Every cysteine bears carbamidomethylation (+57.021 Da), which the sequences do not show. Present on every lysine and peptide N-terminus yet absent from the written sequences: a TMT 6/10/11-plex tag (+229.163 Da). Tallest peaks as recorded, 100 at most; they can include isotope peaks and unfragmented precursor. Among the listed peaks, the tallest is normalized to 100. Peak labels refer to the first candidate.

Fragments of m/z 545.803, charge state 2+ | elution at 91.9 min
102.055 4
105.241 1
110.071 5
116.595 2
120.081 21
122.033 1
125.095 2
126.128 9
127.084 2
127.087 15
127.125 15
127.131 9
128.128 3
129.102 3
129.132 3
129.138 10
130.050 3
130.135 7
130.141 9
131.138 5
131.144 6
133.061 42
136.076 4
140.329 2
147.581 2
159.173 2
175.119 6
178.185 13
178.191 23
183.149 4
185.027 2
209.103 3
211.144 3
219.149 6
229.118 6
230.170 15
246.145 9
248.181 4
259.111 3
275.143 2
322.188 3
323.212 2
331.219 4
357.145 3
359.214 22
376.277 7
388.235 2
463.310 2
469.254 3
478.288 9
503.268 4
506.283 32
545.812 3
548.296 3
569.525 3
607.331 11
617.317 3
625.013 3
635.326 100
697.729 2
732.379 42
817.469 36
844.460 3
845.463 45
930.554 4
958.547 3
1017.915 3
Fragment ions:
y1 +N: 133.061
y2 +L: 246.145
b1 +E: 359.214
b2 +F: 506.283
b3 +E: 635.326
b4 +P: 732.379
b5 +L: 845.463
b6 +L: 958.547
y2-17: 229.118
b3-18: 617.317
a1: 331.219
a2: 478.288
a3: 607.331
a5: 817.469
a6: 930.554
int PL-28: 183.149
int PL: 211.144
imm(E): 102.055
imm(F): 120.081
intact tag: 230.170
tag reporter: 126.128
tag reporter: 127.125
tag reporter: 127.131
tag reporter: 128.128
tag reporter: 129.132
tag reporter: 129.138
tag reporter: 130.135
tag reporter: 130.141
tag reporter: 131.138
tag reporter: 131.144
Leading candidate: EFEPLLN, firm, 98%
Modified residues: only the fixed ones
Formula: C48[13C]4H80N9[15N]O15
Matched intensity: 77%
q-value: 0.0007
From protein: Endoplasmin (HSP90B1, P14625)
Taxon: Homo sapiens
Measured neutral mass: 1089.591 Da
Peptide ends: one end was not made by the enzyme
Residues the ladder does not order: none

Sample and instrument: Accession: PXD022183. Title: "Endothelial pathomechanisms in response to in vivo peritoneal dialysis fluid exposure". The sample originates from Homo sapiens. Digestion: trypsin. Spectra from Q Exactive, fragmentation method HCD.